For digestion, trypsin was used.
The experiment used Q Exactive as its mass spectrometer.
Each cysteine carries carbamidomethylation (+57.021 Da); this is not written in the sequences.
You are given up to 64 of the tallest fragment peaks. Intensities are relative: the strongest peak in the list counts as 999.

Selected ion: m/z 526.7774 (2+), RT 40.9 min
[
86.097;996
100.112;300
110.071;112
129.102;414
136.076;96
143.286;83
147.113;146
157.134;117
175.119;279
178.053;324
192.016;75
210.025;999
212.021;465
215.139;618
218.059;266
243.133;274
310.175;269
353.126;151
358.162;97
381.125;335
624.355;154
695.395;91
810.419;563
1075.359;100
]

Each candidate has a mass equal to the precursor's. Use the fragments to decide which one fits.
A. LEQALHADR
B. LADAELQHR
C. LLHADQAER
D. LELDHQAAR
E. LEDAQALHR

E, peptide LEDAQALHR. Match counts for b and y ions: 3 for A, 1 for B, 1 for C, 3 for D and 6 for E.

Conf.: 99%
Assigned peaks:
175.12	y1
624.36	y5
695.40	y6
810.42	y7
243.13	b2
358.16	b3
215.14	a2
86.10	immonium L/I
110.07	immonium H